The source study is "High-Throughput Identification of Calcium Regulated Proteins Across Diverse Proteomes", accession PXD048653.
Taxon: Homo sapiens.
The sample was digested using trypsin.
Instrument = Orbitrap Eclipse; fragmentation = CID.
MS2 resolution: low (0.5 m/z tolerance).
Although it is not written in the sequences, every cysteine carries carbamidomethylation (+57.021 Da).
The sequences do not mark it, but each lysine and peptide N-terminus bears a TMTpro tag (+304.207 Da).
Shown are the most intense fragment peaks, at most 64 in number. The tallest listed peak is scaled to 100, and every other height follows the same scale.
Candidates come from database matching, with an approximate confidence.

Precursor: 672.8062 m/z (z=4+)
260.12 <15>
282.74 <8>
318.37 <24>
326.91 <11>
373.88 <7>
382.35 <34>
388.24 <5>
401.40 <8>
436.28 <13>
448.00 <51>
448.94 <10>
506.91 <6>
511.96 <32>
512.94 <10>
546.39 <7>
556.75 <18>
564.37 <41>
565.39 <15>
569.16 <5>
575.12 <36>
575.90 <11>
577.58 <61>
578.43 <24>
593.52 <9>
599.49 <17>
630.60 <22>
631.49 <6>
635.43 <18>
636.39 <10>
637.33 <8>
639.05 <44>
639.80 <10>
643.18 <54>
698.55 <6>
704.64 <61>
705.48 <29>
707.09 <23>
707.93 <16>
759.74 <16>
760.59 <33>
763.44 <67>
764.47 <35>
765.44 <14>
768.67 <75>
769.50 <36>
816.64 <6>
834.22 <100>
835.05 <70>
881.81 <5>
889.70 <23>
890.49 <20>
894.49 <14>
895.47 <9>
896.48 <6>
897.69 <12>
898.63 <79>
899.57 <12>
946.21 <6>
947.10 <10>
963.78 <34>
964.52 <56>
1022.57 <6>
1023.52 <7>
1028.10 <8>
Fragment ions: 575.12 = y13++, 639.05 = y14++ +Q, 704.64 = y15++ +M, 768.67 = y16++ +Q, 834.22 = y17++ +M, 963.78 = y19++ +MQ, 436.28 = b1 +M, 564.37 = b2 +Q, 635.43 = b3 +A, 763.44 = b4 +Q, 894.49 = b5 +M, 1022.57 = b6 +Q, 565.39 = b2 M+1, 636.39 = b3 M+1, 764.47 = b4 M+1, 895.47 = b5 M+1
Ranking:
- MQAQMQMQMQGGDGDGGALGHHV	99%
Mods: only the fixed ones
Formula: C102[13C]7H175N33[15N]2O36S4
Theoretical neutral mass: 2687.1997 Da
Precursor mass error: -1.5 ppm
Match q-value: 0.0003
Measured neutral mass: 2687.196 Da